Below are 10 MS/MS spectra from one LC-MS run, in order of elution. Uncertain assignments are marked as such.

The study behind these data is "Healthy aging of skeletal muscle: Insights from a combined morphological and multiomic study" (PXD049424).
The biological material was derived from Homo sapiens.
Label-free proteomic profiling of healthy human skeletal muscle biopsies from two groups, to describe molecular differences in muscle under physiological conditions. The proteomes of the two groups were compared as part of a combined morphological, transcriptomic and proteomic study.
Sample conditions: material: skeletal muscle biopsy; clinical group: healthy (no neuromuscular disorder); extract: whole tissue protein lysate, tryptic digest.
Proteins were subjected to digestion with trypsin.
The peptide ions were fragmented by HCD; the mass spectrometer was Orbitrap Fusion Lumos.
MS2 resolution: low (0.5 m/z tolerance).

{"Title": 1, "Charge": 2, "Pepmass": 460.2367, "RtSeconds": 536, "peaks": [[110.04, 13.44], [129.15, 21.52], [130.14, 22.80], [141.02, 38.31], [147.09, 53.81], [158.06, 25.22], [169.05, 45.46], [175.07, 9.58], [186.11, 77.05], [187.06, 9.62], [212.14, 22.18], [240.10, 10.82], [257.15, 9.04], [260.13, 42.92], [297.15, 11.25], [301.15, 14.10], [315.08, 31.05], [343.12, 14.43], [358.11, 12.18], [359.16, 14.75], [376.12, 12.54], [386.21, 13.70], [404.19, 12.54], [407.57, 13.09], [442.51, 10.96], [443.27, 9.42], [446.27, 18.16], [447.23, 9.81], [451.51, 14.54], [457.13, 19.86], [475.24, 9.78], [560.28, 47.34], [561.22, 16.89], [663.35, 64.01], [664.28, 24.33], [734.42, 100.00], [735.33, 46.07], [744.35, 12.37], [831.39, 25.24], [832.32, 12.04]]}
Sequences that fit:
1) ANACNSVIK, 0.99
Peak annotations:
- 129.15: y1-H2O
- 130.14: y1-NH3
- 147.09: y1
- 158.06: a2
- 169.05: b2-NH3
- 186.11: b2
- 240.10: b3-NH3
- 257.15: b3
- 260.13: y2
- 343.12: b4-NH3
- 359.16: y3
- 446.27: y4
- 457.13: b5-NH3
- 560.28: y5
- 663.35: y6
- 664.28: y6+i
- 734.42: y7
- 735.33: y7+i
- 831.39: y8-NH3
- 832.32: y8-NH3+i

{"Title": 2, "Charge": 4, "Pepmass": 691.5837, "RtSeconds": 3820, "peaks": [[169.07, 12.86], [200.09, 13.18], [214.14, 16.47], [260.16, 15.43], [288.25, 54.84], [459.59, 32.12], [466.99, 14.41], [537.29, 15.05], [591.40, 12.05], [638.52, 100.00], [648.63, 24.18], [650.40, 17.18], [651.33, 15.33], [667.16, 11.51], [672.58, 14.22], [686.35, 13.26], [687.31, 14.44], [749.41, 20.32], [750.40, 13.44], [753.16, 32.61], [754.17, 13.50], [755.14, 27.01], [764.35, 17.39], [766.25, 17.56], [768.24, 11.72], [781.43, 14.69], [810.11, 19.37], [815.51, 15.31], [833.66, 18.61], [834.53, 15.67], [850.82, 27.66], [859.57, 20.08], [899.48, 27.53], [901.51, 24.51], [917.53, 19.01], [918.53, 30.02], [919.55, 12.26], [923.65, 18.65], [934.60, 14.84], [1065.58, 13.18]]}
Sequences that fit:
1) YDKIEDMAMMTHLHEPAVLYN(deam)LK, 0.30
2) YDKIEDMAMMTHLHEPAVLYNLK as its M+1 isotope, 0.05
A deamidated peptide is hard to tell from a heavier isotope of the unmodified one.
Peak annotations for the leading candidate:
- 260.16: y2
- 459.59: y8²⁺
- 687.31: precursor-H2O⁴⁺
- 764.35: b6
- 768.24: y13²⁺
- 781.43: b13-H2O²⁺
- 899.48: y15²⁺
- 901.51: y8-NH3
- 918.53: y8
- 919.55: y8+i
- 923.65: b15²⁺

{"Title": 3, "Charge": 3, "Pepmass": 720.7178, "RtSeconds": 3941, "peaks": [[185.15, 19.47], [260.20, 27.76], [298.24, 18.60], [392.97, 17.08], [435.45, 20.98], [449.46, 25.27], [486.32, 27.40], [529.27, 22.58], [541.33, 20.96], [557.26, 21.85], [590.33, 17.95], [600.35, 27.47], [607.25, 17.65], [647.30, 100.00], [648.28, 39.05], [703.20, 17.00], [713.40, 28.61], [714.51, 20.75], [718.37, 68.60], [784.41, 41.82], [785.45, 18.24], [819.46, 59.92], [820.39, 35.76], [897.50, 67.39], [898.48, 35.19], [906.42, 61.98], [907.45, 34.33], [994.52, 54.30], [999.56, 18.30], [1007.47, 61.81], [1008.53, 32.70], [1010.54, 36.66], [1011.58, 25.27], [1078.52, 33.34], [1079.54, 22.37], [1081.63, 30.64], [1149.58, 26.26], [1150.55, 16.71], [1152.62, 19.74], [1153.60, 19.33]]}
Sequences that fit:
1) VKDELQALLAATSTAGSQDIK as its M+1 isotope, 0.70
Peak annotations:
- 260.20: y2
- 392.97: b7²⁺
- 449.46: b8²⁺
- 486.32: y4-NH3
- 541.33: b10²⁺
- 590.33: y5
- 647.30: y6
- 648.28: y6+i
- 713.40: b6
- 718.37: y7
- 784.41: b7
- 819.46: y8
- 820.39: y8+i
- 897.50: b8
- 898.48: b8+i
- 906.42: y9
- 907.45: y9+i
- 1007.47: y10
- 1008.53: y10+i
- 1010.54: b9
- 1011.58: b9+i
- 1078.52: y11
- 1079.54: y11+i
- 1081.63: b10
- 1149.58: y12
- 1150.55: y12+i
- 1152.62: b11

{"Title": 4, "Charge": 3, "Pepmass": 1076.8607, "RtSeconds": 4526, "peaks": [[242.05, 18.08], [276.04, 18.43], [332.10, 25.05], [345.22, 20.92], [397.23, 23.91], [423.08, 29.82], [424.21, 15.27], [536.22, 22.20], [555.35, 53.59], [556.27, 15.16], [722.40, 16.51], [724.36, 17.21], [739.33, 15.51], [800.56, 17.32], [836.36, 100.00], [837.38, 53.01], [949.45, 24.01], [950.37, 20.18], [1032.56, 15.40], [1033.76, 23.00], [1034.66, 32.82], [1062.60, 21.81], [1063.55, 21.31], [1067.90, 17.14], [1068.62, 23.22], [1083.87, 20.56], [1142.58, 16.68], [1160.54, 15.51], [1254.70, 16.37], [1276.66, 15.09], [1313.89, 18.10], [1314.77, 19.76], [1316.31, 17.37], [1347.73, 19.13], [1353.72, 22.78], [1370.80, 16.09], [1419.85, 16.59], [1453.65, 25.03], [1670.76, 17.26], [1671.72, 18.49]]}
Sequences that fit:
1) DC(cam)FIIYQ(deam)GHHGDVGAPIADVILPGAAYTEK, 0.35
2) DC(cam)FIIYQGHHGDVGAPIADVILPGAAYTEK as its M+1 isotope, 0.35
A deamidated peptide is hard to tell from a heavier isotope of the unmodified one.
Peak annotations for the leading candidate:
- 276.04: b2 or y2
- 423.08: b3
- 536.22: b4
- 739.33: y7
- 836.36: y8
- 837.38: y8+i
- 949.45: y9
- 1034.66: b19²⁺
- 1062.60: y10
- 1083.87: b20²⁺
- 1276.66: y12
- 1347.73: y13

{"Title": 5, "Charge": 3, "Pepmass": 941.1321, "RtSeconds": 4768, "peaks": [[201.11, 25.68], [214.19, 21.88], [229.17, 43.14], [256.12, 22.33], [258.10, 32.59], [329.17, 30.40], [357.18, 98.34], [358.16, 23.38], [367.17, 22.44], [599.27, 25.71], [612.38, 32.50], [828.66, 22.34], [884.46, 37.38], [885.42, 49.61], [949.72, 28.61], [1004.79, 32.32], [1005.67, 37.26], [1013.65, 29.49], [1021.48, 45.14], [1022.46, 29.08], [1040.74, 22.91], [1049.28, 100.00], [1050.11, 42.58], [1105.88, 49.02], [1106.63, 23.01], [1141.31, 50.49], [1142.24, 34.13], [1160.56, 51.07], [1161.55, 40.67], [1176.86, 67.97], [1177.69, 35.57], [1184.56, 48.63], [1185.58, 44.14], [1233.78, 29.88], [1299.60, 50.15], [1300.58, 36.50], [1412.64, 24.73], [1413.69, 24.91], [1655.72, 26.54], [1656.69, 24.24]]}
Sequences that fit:
1) VEQIAAIAQELNELDYHDAVNVND(-h2o)R, 0.75
2) VEQIAAIAQELNELDYHD(-h2o)AVNVNDR, 0.10
Localization is not certain.
Peak annotations for the leading candidate:
- 201.11: a2
- 229.17: b2
- 329.17: a3
- 357.18: b3
- 358.16: b3+i
- 599.27: y5
- 612.38: b6
- 828.66: y14²⁺
- 884.46: y8
- 885.42: y15²⁺
- 949.72: y16²⁺
- 1013.65: y17²⁺
- 1021.48: y9
- 1022.46: y9+i
- 1040.74: y18-NH3²⁺
- 1049.28: y18²⁺
- 1105.88: y19²⁺
- 1141.31: y20²⁺
- 1176.86: y21²⁺
- 1184.56: y10
- 1185.58: y10+i
- 1299.60: y11
- 1300.58: y11+i
- 1412.64: y12
- 1413.69: y12+i
- 1655.72: y14
- 1656.69: y14+i

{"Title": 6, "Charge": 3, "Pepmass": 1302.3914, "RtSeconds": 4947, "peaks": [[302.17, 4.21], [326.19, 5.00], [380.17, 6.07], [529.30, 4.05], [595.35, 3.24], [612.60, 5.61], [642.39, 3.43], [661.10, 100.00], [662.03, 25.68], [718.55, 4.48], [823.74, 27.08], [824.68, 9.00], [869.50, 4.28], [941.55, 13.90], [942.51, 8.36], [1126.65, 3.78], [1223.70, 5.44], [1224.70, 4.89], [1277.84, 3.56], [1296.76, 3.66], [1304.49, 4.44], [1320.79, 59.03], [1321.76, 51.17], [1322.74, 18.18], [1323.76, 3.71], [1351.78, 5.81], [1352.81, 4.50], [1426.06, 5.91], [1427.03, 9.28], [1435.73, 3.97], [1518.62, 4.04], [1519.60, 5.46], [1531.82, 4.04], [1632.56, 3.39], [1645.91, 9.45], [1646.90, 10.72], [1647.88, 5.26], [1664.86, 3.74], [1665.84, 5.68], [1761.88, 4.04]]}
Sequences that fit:
1) VMAINLAGVGKPSLPSEPVVALDPIDPPGKPEVINITR as its M+1 isotope, 0.55
Peak annotations:
- 302.17: b3
- 529.30: b5
- 612.60: y11²⁺
- 642.39: b6
- 661.10: y12²⁺
- 718.55: y13²⁺
- 823.74: y15²⁺
- 869.50: b9
- 941.55: y8
- 942.51: y8+i
- 1126.65: y10
- 1223.70: y11
- 1224.70: y11+i
- 1320.79: y12
- 1321.76: y12+i
- 1351.78: b14
- 1352.81: b14+i
- 1426.06: y27²⁺
- 1435.73: y13
- 1518.62: y29²⁺
- 1531.82: y14-NH3
- 1645.91: y15
- 1646.90: b17-H2O
- 1664.86: b17
- 1761.88: b18

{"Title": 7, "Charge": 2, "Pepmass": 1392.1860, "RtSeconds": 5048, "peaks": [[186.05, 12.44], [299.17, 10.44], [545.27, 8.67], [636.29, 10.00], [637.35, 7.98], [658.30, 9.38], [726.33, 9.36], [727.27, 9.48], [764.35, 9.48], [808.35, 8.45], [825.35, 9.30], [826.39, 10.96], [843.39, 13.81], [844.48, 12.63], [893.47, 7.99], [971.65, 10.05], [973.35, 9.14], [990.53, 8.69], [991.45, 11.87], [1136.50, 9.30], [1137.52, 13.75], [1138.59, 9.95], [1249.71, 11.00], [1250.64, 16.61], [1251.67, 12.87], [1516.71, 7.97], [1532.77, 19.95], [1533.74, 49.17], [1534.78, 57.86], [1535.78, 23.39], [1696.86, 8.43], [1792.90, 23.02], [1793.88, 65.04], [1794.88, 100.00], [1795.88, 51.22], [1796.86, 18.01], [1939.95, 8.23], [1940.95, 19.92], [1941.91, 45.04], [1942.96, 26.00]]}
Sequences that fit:
1) GQLTTDQVFPYPSVLN(deam)EEQTQFLK, 0.80
Peak annotations:
- 186.05: b2
- 299.17: b3
- 636.29: y5
- 726.33: b7-H2O
- 727.27: b7-NH3
- 764.35: y6
- 825.35: b8-H2O
- 826.39: b8-NH3
- 843.39: b8
- 893.47: y7
- 973.35: b9-NH3
- 990.53: b9
- 1137.52: y9
- 1138.59: y9+i
- 1250.64: y10 or b11
- 1533.74: y13
- 1534.78: y13+i
- 1696.86: y14
- 1793.88: y15
- 1940.95: y16

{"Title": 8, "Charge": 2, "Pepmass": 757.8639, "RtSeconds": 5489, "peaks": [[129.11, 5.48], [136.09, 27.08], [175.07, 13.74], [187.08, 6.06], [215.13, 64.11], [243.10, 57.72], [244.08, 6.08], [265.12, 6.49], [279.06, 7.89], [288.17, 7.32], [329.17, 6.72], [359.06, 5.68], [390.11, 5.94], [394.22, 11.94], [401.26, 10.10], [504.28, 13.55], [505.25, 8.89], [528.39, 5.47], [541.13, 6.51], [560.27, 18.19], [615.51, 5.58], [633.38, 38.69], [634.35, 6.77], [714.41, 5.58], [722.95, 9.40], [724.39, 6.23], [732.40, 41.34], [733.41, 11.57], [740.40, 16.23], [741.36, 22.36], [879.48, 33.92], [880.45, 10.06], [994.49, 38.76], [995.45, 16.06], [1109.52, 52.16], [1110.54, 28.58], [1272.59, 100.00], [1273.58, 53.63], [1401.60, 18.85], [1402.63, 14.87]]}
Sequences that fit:
1) IEYDDFVECLLR, 0.99
Peak annotations:
- 136.09: imm. Y
- 175.07: y1
- 215.13: a2
- 243.10: b2
- 288.17: y2
- 401.26: y3
- 504.28: y4
- 633.38: y5
- 634.35: y5+i
- 714.41: y6-H2O
- 732.40: y6
- 733.41: y6+i
- 879.48: y7
- 880.45: y7+i
- 994.49: y8
- 995.45: y8+i
- 1109.52: y9
- 1110.54: y9+i
- 1272.59: y10
- 1273.58: y10+i
- 1401.60: y11
- 1402.63: y11+i

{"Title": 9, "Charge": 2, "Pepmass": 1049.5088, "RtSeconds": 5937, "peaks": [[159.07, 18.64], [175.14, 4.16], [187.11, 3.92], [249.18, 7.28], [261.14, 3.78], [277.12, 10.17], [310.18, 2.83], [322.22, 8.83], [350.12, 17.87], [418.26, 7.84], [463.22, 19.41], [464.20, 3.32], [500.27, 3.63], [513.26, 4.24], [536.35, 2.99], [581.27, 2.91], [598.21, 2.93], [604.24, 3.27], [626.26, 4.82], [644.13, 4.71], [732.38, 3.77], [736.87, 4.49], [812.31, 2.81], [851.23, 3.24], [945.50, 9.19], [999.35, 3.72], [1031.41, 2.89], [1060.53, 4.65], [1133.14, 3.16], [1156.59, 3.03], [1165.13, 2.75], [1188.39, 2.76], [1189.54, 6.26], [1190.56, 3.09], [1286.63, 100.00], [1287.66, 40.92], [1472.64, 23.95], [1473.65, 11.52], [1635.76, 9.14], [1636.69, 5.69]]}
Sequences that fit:
1) IYWYWPEDNVCELVIR, 0.99
Peak annotations:
- 159.07: imm. W
- 175.14: y1
- 249.18: a2
- 277.12: b2
- 463.22: b3
- 464.20: b3+i
- 500.27: y4
- 598.21: a4
- 626.26: b4
- 732.38: y6
- 736.87: y12²⁺
- 812.31: b5
- 945.50: y8
- 1060.53: y9
- 1189.54: y10
- 1190.56: y10+i
- 1286.63: y11
- 1287.66: y11+i
- 1472.64: y12
- 1473.65: y12+i
- 1635.76: y13
- 1636.69: y13+i

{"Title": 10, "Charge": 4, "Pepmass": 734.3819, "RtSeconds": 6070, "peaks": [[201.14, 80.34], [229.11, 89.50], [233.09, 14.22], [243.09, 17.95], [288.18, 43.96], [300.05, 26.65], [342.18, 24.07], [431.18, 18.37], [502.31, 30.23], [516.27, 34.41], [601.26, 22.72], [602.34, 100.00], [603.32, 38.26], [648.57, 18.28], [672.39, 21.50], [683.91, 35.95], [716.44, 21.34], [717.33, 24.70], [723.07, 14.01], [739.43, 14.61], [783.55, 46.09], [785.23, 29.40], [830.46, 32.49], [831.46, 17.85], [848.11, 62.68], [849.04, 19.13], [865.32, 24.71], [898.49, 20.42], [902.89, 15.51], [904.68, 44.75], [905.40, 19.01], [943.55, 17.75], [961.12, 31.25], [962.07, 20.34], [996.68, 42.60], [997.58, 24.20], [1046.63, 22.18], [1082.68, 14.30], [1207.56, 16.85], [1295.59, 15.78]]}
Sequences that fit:
1) DLLPSDMAVALLEAQAGTGHIIDPATSAR as its M+1 isotope, 0.85
Peak annotations:
- 201.14: a2
- 229.11: b2
- 342.18: b3
- 602.34: y6
- 603.32: y6+i
- 648.57: y13²⁺
- 683.91: y14²⁺
- 717.33: y7
- 783.55: y16²⁺
- 830.46: y8
- 831.46: y8+i
- 848.11: y17²⁺
- 904.68: y18²⁺
- 943.55: y9
- 961.12: y19²⁺
- 996.68: y20²⁺
- 1295.59: y13